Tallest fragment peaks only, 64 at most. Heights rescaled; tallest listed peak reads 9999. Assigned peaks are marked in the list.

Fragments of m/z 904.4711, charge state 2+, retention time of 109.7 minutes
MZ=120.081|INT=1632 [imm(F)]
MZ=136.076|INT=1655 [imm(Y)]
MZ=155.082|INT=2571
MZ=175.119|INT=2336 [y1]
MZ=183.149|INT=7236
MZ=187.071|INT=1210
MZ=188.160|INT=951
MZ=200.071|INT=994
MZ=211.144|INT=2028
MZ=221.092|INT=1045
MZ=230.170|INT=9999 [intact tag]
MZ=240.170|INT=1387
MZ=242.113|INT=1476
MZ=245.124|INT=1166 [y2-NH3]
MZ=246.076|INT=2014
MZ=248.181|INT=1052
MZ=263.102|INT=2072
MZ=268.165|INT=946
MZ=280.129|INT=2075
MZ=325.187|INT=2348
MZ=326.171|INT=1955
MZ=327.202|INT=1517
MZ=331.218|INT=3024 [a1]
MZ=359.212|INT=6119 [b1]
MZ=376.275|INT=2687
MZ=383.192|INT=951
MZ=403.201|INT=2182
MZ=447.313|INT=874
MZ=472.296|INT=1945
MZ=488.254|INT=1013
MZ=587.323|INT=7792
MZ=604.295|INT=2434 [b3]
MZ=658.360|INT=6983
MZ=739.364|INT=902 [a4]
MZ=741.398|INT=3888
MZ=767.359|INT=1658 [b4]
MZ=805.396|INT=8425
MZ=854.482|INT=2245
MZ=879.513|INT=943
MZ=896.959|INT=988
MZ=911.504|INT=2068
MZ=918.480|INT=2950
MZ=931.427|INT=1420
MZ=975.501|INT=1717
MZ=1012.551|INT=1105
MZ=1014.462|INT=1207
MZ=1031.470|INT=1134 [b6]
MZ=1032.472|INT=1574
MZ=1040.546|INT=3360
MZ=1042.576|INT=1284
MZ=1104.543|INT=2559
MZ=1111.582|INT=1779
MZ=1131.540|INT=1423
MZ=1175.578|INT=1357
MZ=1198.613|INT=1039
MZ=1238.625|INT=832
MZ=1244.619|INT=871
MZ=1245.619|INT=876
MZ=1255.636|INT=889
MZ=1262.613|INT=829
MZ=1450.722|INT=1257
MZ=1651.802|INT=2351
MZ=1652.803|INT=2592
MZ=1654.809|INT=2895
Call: (+229.16)-EMNYYTVLFGVSR
Probability: 90%
Modifications: a TMT 6/10/11-plex tag on the N-terminus
Molecular formula: C80[13C]4H127N18[15N]O23S
Calculated monoisotopic mass: 1806.9177 Da
Explained intensity: 22%
Backbone bonds with an ion: 5 of 12
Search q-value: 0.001
Measured neutral mass: 1806.928 Da

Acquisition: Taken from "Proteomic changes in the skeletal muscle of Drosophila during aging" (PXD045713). The specimen is from Drosophila melanogaster. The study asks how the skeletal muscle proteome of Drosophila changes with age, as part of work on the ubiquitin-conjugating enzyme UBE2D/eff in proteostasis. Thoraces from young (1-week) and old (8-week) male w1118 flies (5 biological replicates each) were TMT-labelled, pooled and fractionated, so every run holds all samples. Experimental condition: run type: fraction series; strain: w1118; material: thorax (skeletal muscle), male; mixed conditions: age 1 week and 8 weeks; fraction: 12. For digestion, trypsin was used. Instrument = Orbitrap Fusion; fragmentation = HCD.